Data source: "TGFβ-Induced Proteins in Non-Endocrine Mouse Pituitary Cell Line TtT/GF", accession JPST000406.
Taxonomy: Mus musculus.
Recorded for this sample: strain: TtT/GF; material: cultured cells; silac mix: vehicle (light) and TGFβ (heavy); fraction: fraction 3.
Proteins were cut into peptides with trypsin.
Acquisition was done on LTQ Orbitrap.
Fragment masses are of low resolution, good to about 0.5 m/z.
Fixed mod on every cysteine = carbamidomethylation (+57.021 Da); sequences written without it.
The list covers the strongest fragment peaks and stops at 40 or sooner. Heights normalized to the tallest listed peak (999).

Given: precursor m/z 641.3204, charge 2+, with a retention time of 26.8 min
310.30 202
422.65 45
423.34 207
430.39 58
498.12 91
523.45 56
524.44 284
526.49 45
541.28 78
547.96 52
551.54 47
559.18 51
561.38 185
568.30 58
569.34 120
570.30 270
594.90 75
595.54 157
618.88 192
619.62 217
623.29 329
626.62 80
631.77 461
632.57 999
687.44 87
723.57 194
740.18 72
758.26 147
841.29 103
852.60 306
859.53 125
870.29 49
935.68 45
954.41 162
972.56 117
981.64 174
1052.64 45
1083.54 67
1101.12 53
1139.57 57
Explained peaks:
310.30 y2 +ER(+6)
423.34 y3 +I
524.44 y4 +T
595.54 y5 +A
723.57 y6 +Q
852.60 y7 +E
981.64 y8 +E
1052.64 y9 +A
1139.57 y10 +S
570.30 y10++
430.39 b5
687.44 b7 +EQ
859.53 b9 +AT
972.56 b10 +I
561.38 y10-H2O++
541.28 b6-H2O
1083.54 b11-H2O
632.57 prec-H2O++
Peptide matches: {"AASAEEQATIER(+6)": "99%"}
Matched intensity: 59% | Backbone bonds with an ion: 9 of 11 | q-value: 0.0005 | Protein match: Small ribosomal subunit protein uS7m (Mrps7, Q80X85) | Residues: 128-139 | Neutral mass: 1280.626 Da